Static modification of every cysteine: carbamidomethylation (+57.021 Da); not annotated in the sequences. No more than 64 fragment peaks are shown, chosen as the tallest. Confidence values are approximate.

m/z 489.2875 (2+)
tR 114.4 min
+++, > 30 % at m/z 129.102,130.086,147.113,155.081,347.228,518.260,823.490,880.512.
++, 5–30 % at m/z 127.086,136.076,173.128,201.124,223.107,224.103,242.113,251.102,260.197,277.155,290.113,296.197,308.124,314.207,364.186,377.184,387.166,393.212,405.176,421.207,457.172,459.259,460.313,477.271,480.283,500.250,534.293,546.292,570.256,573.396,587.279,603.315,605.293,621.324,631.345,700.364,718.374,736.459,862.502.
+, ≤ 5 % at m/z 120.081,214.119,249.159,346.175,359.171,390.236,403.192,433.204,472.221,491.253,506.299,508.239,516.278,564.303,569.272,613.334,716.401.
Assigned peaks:
mz,ion
880.512,y8
147.113,y1
347.228,y3
155.081,b2
518.260,b5
130.086,y1-NH3
823.490,y7
129.102,y1-H2O
127.086,a2
242.113,b3
460.313,y4
421.207,internal GSYL
573.396,y5
405.176,b4
308.124,internal GSY
260.197,y2
736.459,y6
290.113,internal GSY-H2O
364.186,internal SYL
377.184,a4
136.076,imm(Y)
862.502,y8-H2O
631.345,b6
387.166,b4-H2O
500.250,b5-H2O
480.283,parent-H2O++
173.128,internal IS-CO
251.102,internal SY
718.374,b7
700.364,b7-H2O
224.103,b3-H2O
277.155,internal YL
296.197,internal LIS-H2O
477.271,internal SYLI
223.107,internal SY-CO
314.207,internal LIS
201.124,internal IS
214.119,a3
346.175,internal SYL-H2O
249.159,internal YL-CO
613.334,b6-H2O
390.236,internal YLI
Proposed peptide: PGSYLISIK
Confidence in the match: secure, 99%
Precursor mass error: +1.1 ppm
Backbone bonds with an ion: 8 of 8
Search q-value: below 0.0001
From protein: Filamin-A (FLNA, P21333)
Residues: 2492-2500
Species: Homo sapiens
Measured neutral mass: 976.560 Da
Peptide ends: one end was not made by the enzyme
Order not shown by the fragments: none

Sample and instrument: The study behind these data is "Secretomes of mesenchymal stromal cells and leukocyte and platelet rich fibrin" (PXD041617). The sample material stems from Homo sapiens. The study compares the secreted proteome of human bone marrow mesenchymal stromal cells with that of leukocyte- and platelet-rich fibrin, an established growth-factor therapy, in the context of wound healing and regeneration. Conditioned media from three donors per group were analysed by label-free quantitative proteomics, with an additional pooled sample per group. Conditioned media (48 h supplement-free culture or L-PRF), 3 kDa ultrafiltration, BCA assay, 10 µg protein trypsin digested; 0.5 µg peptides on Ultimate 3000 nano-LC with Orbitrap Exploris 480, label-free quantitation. The sample: material: L-PRF conditioned medium; extract: conditioned medium, 3 kDa ultrafiltration. Digestion was done with trypsin. Fragmentation by HCD.